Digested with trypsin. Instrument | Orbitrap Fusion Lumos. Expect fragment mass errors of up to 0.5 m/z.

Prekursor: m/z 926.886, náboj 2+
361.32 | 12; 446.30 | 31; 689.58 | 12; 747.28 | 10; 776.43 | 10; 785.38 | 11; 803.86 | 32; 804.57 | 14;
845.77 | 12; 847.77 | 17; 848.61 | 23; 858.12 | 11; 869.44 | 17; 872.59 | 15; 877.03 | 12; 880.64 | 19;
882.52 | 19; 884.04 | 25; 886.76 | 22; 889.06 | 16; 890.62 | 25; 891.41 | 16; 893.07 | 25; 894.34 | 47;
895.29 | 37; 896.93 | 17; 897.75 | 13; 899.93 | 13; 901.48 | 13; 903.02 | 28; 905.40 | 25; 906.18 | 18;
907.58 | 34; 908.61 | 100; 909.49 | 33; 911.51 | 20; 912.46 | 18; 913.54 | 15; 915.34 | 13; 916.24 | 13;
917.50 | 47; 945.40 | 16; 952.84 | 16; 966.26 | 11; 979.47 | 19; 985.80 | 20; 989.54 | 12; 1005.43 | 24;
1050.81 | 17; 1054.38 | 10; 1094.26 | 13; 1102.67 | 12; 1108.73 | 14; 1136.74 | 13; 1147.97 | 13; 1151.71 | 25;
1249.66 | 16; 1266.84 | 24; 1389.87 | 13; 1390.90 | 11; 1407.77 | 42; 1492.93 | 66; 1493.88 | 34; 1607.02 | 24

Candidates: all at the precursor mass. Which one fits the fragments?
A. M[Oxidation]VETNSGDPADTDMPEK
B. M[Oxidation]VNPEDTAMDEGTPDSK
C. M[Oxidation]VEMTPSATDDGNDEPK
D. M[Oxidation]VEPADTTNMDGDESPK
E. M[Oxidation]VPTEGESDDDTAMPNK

Option B, M[Oxidation]VNPEDTAMDEGTPDSK.

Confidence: very high
Annotation: b3 at 361.32, y4 at 446.30, y14^2 at 747.28, b7-H2O at 785.38, y8 at 848.61, parent-H2O^2 at 917.50, y9 at 979.47, b9 at 1005.43, y10 at 1050.81, b10-H2O at 1102.67, y11 at 1151.71, b11 at 1249.66, y12 at 1266.84, b13-H2O at 1389.87, b13-H2O isotope at 1390.90, b13 at 1407.77, y14 at 1492.93, y14 isotope at 1493.88, y15 at 1607.02